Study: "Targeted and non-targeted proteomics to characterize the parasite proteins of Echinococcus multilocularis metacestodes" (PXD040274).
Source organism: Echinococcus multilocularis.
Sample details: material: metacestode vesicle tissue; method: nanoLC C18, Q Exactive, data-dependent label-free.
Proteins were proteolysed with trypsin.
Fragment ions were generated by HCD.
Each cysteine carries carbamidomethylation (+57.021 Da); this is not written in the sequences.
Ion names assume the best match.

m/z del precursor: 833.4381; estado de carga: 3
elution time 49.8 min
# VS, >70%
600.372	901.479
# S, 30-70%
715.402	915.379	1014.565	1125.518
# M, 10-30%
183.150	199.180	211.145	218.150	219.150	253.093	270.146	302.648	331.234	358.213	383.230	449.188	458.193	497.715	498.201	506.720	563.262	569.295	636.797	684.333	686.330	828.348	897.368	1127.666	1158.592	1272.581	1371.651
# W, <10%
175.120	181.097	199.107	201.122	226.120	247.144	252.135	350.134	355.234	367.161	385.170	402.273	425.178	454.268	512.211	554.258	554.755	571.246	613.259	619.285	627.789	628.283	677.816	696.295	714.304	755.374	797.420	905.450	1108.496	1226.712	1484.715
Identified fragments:
- 218.150: y2 +AK
- 331.234: y3 +L
- 402.273: y4 +A
- 600.372: y6 +PT
- 715.402: y7 +D
- 901.479: y8 +W
- 1014.565: y9 +L
- 1226.712: y11 +VL
- 253.093: b2 +HD
- 425.178: b4 +TA
- 512.211: b5 +S
- 613.259: b6 +T
- 714.304: b7 +T
- 828.348: b8 +N
- 915.379: b9 +S
- 458.193: b9²⁺
- 506.720: b10²⁺ +P
- 1125.518: b11 +L
- 563.262: b11²⁺
- 1272.581: b12 +F
- 636.797: b12²⁺
- 1371.651: b13 +V
- 686.330: b13²⁺
- 201.122: y2-NH3
- 696.295: b7-H2O
- 897.368: b9-H2O
- 449.188: b9-H2O²⁺
- 497.715: b10-H2O²⁺
- 1108.496: b11-NH3
- 554.258: b11-H2O²⁺
- 627.789: b12-H2O²⁺
- 628.283: b12-NH3²⁺
- 677.816: b13-NH3²⁺
- 181.097: int PT-H2O
- 183.150: int PL-CO
- 199.107: int PT
- 211.145: int PL
- 219.150: int FV-CO
- 247.144: int FV
- 252.135: int PTA-H2O
- 270.146: int PTA
- 358.213: int PLF
- 383.230: int PTAL
- 385.170: int DPTA
- 454.268: int PTALA
- 554.755: b11-H2O²⁺+i
ID: HDTASTTNSPLFVLLWDPTALAK
Assignment confidence: 0.99
Close rivals: -
Modifications: none
Molecular formula: C114H176N28O35
Monoisotopic mass: 2497.2853 Da
Precursor mass error: +2.9 ppm
Intensity explained: 82%
Protein match: Transmembrane protein 62 (EmuJ_000742000, A0A068YC35)